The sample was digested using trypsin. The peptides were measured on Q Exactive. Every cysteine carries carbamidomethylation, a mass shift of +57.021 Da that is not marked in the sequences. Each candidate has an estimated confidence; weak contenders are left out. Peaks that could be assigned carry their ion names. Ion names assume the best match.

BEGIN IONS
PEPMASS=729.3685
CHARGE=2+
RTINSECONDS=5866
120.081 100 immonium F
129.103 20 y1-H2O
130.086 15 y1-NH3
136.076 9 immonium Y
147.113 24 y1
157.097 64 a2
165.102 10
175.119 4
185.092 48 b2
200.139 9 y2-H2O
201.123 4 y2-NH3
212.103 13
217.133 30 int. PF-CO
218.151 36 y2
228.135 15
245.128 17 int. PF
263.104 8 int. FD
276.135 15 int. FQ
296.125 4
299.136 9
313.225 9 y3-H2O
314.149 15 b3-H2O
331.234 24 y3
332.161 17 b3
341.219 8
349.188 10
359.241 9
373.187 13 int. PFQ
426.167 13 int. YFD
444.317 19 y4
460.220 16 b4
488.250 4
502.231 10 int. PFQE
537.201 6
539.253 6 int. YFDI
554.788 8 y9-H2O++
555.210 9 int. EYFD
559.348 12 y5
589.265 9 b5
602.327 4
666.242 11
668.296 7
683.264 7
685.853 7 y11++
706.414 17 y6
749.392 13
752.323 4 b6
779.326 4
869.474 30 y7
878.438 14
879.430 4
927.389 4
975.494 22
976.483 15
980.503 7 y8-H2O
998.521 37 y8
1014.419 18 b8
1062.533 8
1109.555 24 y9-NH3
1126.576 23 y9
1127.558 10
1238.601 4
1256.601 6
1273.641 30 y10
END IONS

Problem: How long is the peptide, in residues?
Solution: A total of 12 residues.

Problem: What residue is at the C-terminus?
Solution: Lysine, K.

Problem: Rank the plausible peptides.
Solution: SPFQEYFDILAK
Match probability: 0.99